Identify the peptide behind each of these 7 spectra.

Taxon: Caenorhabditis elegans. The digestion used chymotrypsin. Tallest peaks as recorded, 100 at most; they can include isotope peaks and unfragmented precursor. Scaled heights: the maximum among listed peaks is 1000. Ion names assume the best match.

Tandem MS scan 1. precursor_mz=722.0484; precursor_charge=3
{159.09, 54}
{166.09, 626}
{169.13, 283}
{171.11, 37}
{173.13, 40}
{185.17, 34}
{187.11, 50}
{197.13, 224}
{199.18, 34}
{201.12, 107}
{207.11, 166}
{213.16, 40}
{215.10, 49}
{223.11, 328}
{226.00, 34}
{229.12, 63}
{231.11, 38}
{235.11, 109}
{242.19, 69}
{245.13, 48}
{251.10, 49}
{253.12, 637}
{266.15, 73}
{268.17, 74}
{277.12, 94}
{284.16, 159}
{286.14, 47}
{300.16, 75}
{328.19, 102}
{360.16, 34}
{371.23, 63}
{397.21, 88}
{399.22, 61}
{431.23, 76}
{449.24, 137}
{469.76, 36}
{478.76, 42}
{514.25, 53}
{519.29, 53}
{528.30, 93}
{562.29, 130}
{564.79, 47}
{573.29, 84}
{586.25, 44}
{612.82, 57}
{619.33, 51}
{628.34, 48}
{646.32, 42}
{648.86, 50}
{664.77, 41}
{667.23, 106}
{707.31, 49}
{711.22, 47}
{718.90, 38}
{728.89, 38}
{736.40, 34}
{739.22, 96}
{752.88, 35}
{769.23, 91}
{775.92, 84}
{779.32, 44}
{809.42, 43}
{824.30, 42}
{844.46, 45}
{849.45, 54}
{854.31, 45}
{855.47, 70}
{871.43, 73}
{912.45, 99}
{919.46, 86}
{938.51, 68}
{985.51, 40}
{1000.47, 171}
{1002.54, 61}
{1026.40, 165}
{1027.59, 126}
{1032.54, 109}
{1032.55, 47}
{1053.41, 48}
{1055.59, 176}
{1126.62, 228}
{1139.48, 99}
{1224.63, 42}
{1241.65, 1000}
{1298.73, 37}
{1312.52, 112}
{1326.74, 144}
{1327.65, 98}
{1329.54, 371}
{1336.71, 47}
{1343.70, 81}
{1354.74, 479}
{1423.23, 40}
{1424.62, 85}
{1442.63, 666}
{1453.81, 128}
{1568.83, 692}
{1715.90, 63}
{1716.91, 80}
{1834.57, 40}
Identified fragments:
166.09: y(1) +F
253.12: y(2) +S
449.24: y(4) +PV
242.19: b(2) +LK
371.23: b(3) +E
855.47: b(7)
478.76: b(8)²⁺ +T
1055.59: b(9) +V
528.30: b(9)²⁺
1126.62: b(10) +A
1241.65: b(11) +D
1354.74: b(12) +L
1453.81: b(13) +V
1568.83: b(14) +D
1715.90: b(15) +F
235.11: y(2)-H2O
431.23: y(4)-H2O
938.51: b(8)-H2O
469.76: b(8)-H2O²⁺
519.29: b(9)-H2O²⁺
1224.63: b(11)-NH3
1336.71: b(12)-H2O
775.92: b(14)-H2O²⁺
849.45: b(15)-H2O²⁺
1027.59: a(9)
1326.74: a(12)
169.13: internal PV-CO
171.11: internal VA
173.13: internal TV-CO
185.17: internal LV-CO
187.11: internal VS
197.13: internal PV
201.12: internal TV
213.16: internal LV
215.10: internal VD
229.12: internal DL
245.13: internal FP
266.15: internal PVS-H2O
284.16: internal PVS
286.14: internal VAD
300.16: internal ADL
328.19: internal DLV
360.16: internal DFP
399.22: internal VADL
1716.91: b(15) 13C
Candidate sequences:
1. LKEAREQTVADLVDFPVSF: confident
Precursor error: +1.0 ppm; Cleavages seen: 13 of 18; Precursor neutral mass: 2163.123 Da

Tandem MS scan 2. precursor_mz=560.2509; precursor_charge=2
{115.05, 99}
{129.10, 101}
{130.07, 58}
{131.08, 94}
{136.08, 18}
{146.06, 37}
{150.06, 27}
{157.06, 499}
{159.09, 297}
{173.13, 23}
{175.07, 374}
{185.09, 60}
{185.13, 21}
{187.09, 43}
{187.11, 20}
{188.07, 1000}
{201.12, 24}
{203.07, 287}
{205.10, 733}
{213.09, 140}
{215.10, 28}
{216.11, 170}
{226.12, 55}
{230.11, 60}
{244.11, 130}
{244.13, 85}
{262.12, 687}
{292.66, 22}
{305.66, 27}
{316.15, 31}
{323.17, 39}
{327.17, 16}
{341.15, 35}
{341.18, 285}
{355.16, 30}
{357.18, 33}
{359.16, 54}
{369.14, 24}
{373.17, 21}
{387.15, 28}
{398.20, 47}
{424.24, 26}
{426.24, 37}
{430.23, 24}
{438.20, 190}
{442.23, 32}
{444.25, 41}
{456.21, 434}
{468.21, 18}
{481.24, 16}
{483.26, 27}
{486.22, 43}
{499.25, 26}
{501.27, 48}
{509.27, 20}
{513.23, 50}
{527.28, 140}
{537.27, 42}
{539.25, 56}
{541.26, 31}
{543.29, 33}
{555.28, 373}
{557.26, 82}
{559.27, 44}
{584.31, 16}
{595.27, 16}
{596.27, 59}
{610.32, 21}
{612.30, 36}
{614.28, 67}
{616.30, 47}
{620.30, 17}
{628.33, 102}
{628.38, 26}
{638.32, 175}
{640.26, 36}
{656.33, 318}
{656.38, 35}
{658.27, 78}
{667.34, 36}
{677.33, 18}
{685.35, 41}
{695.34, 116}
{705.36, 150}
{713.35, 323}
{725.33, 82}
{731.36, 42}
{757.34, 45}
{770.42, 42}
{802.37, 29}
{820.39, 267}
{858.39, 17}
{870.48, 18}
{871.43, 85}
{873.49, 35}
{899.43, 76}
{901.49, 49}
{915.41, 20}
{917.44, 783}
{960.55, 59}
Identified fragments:
205.10: y(1) +W
262.12: y(2) +G
705.36: y(6)
820.39: y(7) +D
917.44: y(8) +P
203.07: b(2) +SD
658.27: b(6)
757.34: b(7) +V
858.39: b(8) +T
915.41: b(9) +G
187.09: y(1)-H2O
244.11: y(2)-H2O
802.37: y(7)-H2O
899.43: y(8)-H2O
640.26: b(6)-H2O
175.07: a(2)
316.15: internal DVT
341.18: internal PDK
359.16: internal DKD
373.17: internal DVTG
444.25: internal KDVT
456.21: internal DPDK
555.28: internal PDKDV
656.33: internal PDKDVT
159.09: immonium W
Candidate sequences:
1. SDPDKDVTGW: confident
Precursor error: -0.7 ppm; Cleavages seen: 7 of 9; Precursor neutral mass: 1118.487 Da

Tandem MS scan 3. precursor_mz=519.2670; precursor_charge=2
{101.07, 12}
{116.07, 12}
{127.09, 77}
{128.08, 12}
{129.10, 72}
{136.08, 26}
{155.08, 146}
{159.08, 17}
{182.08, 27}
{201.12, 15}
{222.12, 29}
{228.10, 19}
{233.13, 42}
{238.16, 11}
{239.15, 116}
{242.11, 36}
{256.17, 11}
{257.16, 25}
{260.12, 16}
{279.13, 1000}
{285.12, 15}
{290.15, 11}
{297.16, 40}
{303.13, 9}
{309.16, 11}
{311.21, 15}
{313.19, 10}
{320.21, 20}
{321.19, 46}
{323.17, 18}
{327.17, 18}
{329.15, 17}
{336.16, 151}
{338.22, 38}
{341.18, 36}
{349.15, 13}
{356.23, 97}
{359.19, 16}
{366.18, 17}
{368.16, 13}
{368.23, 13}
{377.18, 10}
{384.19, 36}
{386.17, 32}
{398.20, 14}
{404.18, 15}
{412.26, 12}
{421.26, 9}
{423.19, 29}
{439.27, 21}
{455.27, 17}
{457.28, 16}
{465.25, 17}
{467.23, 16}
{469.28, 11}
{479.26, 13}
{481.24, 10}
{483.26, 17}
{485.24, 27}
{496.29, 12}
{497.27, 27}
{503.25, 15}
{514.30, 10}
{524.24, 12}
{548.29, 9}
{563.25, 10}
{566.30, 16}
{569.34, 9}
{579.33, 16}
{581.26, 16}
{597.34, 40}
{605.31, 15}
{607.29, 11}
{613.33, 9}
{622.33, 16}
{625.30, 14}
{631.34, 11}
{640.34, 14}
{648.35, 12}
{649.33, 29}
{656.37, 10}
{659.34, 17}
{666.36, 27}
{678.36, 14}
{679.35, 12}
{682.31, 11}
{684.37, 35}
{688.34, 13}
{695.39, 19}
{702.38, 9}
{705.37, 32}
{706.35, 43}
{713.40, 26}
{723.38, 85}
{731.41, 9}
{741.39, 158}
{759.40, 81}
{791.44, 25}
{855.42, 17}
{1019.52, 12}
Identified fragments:
182.08: y(1) +Y
279.13: y(2) +P
336.16: y(3) +G
423.19: y(4) +S
581.26: y(6) +GT
682.31: y(7) +T
257.16: b(2) +QK
356.23: b(3) +V
457.28: b(4) +T
514.30: b(5) +G
702.38: b(7) +TS
759.40: b(8) +G
563.25: y(6)-H2O
239.15: b(2)-H2O
338.22: b(3)-H2O
439.27: b(4)-H2O
496.29: b(5)-H2O
497.27: b(5)-NH3
597.34: b(6)-H2O
684.37: b(7)-H2O
741.39: b(8)-H2O
101.07: a(1)
731.41: a(8)
127.09: internal GP-CO
155.08: internal GP
159.08: internal TG
201.12: internal VT
242.11: internal SGP
260.12: internal TGT
303.13: internal GTSG
359.19: internal VTGT
136.08: immonium Y
Candidate sequences:
1. QKVTGTSGPY: confident
Precursor error: +0.5 ppm; Cleavages seen: 8 of 9; Protein's organism: Caenorhabditis elegans; Precursor neutral mass: 1036.519 Da

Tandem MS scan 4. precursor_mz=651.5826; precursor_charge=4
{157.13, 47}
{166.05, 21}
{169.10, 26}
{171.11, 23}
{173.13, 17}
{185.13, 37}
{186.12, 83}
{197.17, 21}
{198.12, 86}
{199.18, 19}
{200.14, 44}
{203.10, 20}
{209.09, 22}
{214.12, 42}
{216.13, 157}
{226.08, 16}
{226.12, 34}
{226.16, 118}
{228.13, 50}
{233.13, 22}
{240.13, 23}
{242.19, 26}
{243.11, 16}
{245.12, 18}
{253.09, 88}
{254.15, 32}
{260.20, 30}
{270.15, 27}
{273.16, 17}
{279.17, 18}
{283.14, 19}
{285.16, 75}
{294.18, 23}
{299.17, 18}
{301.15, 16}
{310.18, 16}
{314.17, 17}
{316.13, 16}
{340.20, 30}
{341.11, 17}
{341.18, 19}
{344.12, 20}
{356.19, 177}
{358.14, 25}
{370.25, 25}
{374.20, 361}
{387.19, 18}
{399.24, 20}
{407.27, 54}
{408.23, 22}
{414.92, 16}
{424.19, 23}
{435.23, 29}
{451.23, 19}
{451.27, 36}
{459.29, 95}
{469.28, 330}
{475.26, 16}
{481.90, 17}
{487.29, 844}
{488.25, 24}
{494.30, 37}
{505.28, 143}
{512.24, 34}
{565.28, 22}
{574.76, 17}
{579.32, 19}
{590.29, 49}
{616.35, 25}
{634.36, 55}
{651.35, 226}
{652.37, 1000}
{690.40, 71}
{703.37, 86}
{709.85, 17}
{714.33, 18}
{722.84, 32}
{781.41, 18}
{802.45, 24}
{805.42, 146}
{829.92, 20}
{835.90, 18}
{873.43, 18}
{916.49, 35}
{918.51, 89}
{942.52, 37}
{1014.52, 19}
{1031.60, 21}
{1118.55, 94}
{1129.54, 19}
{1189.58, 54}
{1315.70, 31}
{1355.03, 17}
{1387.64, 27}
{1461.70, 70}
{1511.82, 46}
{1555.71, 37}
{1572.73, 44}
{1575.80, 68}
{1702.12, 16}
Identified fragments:
408.23: y(3) +KNF
505.28: y(4) +P
690.40: y(6) +GK
805.42: y(7) +D
918.51: y(8) +I
1031.60: y(9) +L
186.12: b(2) +GK
451.23: b(8)²⁺
301.15: b(8)³⁺
1014.52: b(9) +L
1129.54: b(10) +D
565.28: b(10)²⁺
1387.64: b(13) +SGN
722.84: b(14)²⁺ +G
1572.73: b(15) +Q
488.25: y(4)-NH3
616.35: y(5)-NH3
169.10: b(2)-NH3
270.15: b(3)-NH3
714.33: b(14)-NH3²⁺
1555.71: b(15)-NH3
Candidate sequences:
1. GKTEENKNLDSGNGQLIDGKPKNF: confident
Precursor error: +1.0 ppm; Cleavages seen: 12 of 23; Protein's organism: Caenorhabditis elegans; Precursor neutral mass: 2602.301 Da

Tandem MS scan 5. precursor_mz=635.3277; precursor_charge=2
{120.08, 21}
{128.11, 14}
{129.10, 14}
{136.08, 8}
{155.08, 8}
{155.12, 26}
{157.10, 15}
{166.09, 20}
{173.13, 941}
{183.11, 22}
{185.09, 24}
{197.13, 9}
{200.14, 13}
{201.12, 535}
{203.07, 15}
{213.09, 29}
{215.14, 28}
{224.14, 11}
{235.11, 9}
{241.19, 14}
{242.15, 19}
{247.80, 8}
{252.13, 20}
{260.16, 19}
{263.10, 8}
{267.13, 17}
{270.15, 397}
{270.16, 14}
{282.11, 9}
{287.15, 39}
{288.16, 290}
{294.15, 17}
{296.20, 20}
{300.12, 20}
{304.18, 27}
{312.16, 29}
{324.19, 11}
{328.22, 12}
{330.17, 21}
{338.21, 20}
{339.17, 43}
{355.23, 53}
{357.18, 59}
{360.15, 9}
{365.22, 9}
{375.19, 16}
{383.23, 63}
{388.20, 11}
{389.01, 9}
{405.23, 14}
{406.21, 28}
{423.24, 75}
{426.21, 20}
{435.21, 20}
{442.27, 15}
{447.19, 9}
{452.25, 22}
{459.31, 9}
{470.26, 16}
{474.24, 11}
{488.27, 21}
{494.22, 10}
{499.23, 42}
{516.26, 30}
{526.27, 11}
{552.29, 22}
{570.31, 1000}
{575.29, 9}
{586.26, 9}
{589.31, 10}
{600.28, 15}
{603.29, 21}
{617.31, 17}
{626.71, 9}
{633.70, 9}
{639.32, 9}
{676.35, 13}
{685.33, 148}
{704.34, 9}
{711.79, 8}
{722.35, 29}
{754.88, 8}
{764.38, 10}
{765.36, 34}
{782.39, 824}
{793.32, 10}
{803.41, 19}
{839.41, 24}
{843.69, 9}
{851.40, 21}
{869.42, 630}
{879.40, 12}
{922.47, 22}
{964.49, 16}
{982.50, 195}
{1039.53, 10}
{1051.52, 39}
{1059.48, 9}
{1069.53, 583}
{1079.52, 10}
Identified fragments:
166.09: y(1) +F
267.13: y(2) +T
423.24: y(3) +R
570.31: y(4) +F
685.33: y(5) +D
782.39: y(6) +P
869.42: y(7) +S
435.21: y(7)²⁺
982.50: y(8) +L
1069.53: y(9) +S
201.12: b(2) +SL
288.16: b(3) +S
488.27: b(5) +LS
405.23: y(3)-H2O
406.21: y(3)-NH3
552.29: y(4)-H2O
764.38: y(6)-H2O
765.36: y(6)-NH3
851.40: y(7)-H2O
426.21: y(7)-H2O²⁺
964.49: y(8)-H2O
1051.52: y(9)-H2O
183.11: b(2)-H2O
270.15: b(3)-H2O
383.23: b(4)-H2O
470.26: b(5)-H2O
173.13: a(2)
260.16: a(3)
157.10: internal SP-CO
185.09: internal SP
213.09: internal PD
235.11: internal DF-CO
263.10: internal DF
282.11: internal SPD-H2O
300.12: internal SPD
304.18: internal FR
360.15: internal PDF
447.19: internal SPDF
516.26: internal PDFR
617.31: internal PDFRT
120.08: immonium F
Candidate sequences:
1. SLSLSPDFRTF: confident
Precursor error: +0.6 ppm; Cleavages seen: 9 of 10; Protein's organism: Caenorhabditis elegans; Precursor neutral mass: 1268.641 Da

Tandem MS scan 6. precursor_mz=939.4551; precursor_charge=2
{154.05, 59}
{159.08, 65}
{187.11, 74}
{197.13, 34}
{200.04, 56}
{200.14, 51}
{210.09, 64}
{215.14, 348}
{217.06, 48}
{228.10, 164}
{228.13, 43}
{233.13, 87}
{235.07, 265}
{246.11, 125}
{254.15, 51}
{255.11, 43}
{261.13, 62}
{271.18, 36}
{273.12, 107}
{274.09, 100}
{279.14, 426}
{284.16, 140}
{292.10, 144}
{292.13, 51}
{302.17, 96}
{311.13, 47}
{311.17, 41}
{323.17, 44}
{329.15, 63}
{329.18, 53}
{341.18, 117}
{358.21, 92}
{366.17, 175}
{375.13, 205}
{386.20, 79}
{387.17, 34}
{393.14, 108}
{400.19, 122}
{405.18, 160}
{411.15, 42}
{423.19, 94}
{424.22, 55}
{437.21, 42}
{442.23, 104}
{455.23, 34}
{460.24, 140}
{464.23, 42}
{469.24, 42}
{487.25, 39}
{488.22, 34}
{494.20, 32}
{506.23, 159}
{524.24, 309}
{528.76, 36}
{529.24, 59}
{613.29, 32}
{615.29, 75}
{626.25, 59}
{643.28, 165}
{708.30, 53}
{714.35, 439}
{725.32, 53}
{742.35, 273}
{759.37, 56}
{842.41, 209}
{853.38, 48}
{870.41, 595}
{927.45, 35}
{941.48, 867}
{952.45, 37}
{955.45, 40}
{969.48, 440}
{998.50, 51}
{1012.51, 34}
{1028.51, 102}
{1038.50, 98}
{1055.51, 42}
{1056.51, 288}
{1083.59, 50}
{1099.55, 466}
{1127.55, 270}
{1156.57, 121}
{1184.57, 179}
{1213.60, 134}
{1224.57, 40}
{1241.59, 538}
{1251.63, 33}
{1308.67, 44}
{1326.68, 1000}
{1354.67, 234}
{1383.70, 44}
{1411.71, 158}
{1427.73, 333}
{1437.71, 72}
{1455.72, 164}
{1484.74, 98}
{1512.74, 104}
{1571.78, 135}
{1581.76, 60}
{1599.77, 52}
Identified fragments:
279.14: y(2) +M[Oxidation]L
366.17: y(3) +S
423.19: y(4) +G
524.24: y(5) +T
400.19: b(4)
529.24: b(5) +E
643.28: b(6) +N
742.35: b(7) +V
870.41: b(8) +Q
969.48: b(9) +V
1056.51: b(10) +S
528.76: b(10)²⁺
1127.55: b(11) +A
1184.57: b(12) +G
1241.59: b(13) +G
1354.67: b(14) +I
1455.72: b(15) +T
1512.74: b(16) +G
1599.77: b(17) +S
215.14: y(2)-CH4SO
261.13: y(2)-H2O
302.17: y(3)-CH4SO
405.18: y(4)-H2O
460.24: y(5)-CH4SO
506.23: y(5)-H2O
626.25: b(6)-NH3
725.32: b(7)-NH3
853.38: b(8)-NH3
952.45: b(9)-NH3
1038.50: b(10)-H2O
1224.57: b(13)-NH3
1437.71: b(15)-H2O
1581.76: b(17)-H2O
615.29: a(6)
714.35: a(7)
842.41: a(8)
941.48: a(9)
1028.51: a(10)
1099.55: a(11)
1156.57: a(12)
1213.60: a(13)
1326.68: a(14)
1427.73: a(15)
1484.74: a(16)
1571.78: a(17)
228.10: internal TGS-H2O
228.13: internal GGI
246.11: internal TGS
273.12: internal SAGG
274.09: internal GSM[Oxidation]-H2O
292.10: internal GSM[Oxidation]
329.18: internal GGIT
386.20: internal QVSA
393.14: internal TGSM[Oxidation]
Candidate sequences:
1. GADRENVQVSAGGITGSM[Oxidation]L: confident
Precursor error: +0.4 ppm; Cleavages seen: 14 of 18; Protein's organism: Caenorhabditis elegans; Precursor neutral mass: 1876.896 Da

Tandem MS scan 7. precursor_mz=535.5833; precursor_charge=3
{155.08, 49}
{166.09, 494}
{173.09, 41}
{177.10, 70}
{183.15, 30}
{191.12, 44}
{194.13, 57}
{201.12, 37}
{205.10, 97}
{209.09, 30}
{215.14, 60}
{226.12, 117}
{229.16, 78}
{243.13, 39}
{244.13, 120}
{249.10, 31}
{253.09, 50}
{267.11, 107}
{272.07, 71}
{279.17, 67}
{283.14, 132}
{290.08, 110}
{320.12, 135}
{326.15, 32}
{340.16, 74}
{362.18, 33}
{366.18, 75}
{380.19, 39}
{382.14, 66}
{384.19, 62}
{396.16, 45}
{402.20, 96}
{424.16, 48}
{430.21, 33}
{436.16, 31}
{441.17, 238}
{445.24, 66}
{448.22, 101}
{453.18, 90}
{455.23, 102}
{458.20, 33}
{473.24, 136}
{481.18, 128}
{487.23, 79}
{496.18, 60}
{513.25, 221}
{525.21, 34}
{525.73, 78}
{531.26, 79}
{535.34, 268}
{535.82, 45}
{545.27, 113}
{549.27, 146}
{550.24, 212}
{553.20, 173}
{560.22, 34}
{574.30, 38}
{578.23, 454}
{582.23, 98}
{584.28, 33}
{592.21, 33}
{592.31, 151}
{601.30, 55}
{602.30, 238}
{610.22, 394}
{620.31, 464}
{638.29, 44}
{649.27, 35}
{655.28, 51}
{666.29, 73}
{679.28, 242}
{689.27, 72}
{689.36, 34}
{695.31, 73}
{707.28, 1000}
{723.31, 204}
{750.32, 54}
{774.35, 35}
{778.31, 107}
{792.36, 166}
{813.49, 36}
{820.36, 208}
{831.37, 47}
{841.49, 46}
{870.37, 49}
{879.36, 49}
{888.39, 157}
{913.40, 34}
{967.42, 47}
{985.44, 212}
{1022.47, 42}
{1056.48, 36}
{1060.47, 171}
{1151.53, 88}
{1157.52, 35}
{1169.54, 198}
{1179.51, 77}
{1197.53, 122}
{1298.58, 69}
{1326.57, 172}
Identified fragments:
166.09: y(1) +F
279.17: y(2) +I
545.27: y(4) +HE
831.37: y(7) +GND
888.39: y(8) +G
985.44: y(9) +P
1056.48: y(10) +A
1157.52: y(11) +T
205.10: b(2) +FG
320.12: b(3) +D
448.22: b(4) +K
549.27: b(5) +T
620.31: b(6) +A
1060.47: b(11)
1197.53: b(12) +H
1326.57: b(13) +E
870.37: y(8)-H2O
967.42: y(9)-H2O
430.21: b(4)-H2O
531.26: b(5)-H2O
602.30: b(6)-H2O
655.28: b(13)-NH3²⁺
177.10: a(2)
592.31: a(6)
1169.54: a(12)
1298.58: a(13)
226.12: internal APG
283.14: internal APGG
326.15: internal PGGN
362.18: internal HEI-H2O
380.19: internal HEI
382.14: internal DHE
402.20: internal GDKT
424.16: internal GNDH
441.17: internal PGGND
496.18: internal NDHE
578.23: internal PGGNDH
Candidate sequences:
1. FGDKTAPGGNDHEIF: confident
Precursor error: +0.9 ppm; Cleavages seen: 11 of 14; Protein's organism: Caenorhabditis elegans; Precursor neutral mass: 1603.728 Da